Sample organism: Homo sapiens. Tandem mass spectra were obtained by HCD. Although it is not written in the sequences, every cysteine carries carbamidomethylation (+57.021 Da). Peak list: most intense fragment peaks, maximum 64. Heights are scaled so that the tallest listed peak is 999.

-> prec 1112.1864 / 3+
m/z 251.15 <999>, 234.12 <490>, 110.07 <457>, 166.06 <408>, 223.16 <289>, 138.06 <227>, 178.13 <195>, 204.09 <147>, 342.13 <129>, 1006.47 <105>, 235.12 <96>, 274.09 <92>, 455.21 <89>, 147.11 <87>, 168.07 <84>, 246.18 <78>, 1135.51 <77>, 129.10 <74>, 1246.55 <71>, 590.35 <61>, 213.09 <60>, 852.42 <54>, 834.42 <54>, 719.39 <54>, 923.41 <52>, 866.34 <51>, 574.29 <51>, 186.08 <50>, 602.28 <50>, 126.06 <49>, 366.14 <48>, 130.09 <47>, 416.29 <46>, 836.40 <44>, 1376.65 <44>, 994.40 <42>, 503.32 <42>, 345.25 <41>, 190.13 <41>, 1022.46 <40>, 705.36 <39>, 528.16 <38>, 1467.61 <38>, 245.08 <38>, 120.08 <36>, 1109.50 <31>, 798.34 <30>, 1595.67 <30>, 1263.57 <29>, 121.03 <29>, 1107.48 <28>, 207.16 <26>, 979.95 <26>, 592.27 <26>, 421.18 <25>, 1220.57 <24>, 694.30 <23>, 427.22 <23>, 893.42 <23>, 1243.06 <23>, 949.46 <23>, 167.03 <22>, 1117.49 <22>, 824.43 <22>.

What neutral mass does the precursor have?
With 1.00728 as the proton mass, (m/z − 1.00728) × 3 = 3333.537 Da.

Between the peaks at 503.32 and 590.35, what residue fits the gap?
The residue mass of serine (S) is 87.03, which matches the gap of 87.03.

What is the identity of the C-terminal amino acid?
Lysine, i.e. K.

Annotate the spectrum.
110.07: Imm-H, 120.08: Imm-F, 129.10: y1-H2O, 130.09: y1-NH3, 147.11: y1, 213.09: PD internal, 223.16: a2, 235.12: HP internal, 245.08: DE internal, 246.18: y2, 251.15: b2, 342.13: PDE internal, 345.25: y3, 416.29: y4, 421.18: PHGE internal, 455.21: PDEL internal, 503.32: y5, 590.35: y6, 592.27: b5, 602.28: PDELF internal, 705.36: b6, 719.39: y7, 824.43: a7, 834.42: y8, 852.42: b7, 923.41: b16 2+, 979.95: b17 2+, 1006.47: y10, 1117.49: y11-H2O, 1135.51: y11, 1246.55: y12-NH3, 1263.57: y12, 1376.65: y13

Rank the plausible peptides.
LHPDELFPHGESWGDQLLQEGDDESSAVVK, 99%

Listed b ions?
b2, b5, b6, b7, b16 and b17.

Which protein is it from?
Nidogen-2 (NID2, Q14112), residues 31 to 60.